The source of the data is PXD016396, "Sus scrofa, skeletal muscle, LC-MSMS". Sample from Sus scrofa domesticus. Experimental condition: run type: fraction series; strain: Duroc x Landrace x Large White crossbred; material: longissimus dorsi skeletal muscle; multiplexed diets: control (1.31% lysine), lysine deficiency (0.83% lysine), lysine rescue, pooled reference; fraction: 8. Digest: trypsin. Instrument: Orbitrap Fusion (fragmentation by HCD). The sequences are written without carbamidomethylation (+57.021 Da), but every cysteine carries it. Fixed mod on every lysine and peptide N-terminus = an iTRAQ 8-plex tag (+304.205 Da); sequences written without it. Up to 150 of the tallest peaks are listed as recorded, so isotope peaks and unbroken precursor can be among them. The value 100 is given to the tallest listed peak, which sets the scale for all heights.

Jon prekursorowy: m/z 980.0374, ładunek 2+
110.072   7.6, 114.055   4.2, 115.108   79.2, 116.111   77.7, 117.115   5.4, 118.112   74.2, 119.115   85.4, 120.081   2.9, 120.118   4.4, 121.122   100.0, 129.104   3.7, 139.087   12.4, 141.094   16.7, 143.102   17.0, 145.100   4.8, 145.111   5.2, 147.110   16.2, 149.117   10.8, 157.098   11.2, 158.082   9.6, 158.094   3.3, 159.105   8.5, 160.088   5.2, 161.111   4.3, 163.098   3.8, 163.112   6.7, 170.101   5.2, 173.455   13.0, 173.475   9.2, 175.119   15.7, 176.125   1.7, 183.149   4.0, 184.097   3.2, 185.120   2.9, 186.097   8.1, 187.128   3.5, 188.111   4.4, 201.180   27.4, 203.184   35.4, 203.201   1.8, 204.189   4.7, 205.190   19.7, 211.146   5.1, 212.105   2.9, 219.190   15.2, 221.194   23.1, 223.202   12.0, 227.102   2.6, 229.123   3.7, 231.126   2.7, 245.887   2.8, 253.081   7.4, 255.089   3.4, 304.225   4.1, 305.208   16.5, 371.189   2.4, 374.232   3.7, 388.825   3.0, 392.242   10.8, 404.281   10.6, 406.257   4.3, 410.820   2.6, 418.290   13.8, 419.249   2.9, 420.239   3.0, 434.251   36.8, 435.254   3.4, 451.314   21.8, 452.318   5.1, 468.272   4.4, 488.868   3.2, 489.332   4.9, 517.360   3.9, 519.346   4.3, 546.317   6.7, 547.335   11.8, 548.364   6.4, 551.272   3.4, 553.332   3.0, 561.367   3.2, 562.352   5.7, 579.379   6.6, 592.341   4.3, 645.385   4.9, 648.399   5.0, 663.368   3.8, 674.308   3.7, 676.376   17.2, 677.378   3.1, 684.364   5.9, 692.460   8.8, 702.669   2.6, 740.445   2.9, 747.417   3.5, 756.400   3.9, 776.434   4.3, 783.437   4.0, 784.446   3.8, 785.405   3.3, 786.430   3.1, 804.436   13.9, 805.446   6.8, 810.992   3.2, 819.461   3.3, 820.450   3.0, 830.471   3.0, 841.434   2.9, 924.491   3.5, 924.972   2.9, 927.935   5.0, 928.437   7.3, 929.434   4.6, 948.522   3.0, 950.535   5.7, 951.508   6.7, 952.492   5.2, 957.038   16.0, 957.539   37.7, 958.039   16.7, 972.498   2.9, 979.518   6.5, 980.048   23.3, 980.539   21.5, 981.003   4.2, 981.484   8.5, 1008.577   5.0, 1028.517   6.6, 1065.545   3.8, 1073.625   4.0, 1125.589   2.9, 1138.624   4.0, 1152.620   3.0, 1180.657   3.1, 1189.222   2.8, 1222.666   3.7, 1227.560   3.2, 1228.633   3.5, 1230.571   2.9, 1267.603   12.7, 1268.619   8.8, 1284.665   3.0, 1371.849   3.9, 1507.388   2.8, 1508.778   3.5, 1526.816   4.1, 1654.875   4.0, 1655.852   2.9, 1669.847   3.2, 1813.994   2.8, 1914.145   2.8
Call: ELEQFNSDIQK
Assignment confidence: 99%
Close rivals: -
Modifications: only the fixed ones | Molecular formula: C72[13C]14H139N21[15N]2O28 | Share of listed intensity explained: 43% | Cleavages seen: 9 of 10 | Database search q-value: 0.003 | Measured neutral mass: 1958.060 Da
Peak labels: [(121.12, "reporter"), (119.12, "reporter"), (115.11, "reporter"), (116.11, "reporter"), (118.11, "reporter"), (434.25, "b(1)"), (451.31, "y(1)"), (676.38, "b(3)"), (804.44, "b(4)"), (1267.60, "b(8)"), (547.34, "b(2)"), (692.46, "y(3)"), (805.45, "b(4) 13C"), (951.51, "b(5)"), (579.38, "y(2)"), (562.35, "y(2)-NH3"), (117.12, "reporter"), (452.32, "y(1) 13C"), (1008.58, "y(6)"), (648.40, "a(3)"), (120.12, "reporter"), (519.35, "a(2)"), (406.26, "a(1)"), (1138.62, "y(7)-NH3"), (1065.55, "b(6)"), (1508.78, "b(10)"), (435.25, "b(1) 13C"), (561.37, "y(2)-H2O"), (786.43, "b(4)-H2O"), (677.38, "b(3) 13C"), (371.19, "internal LEQ")]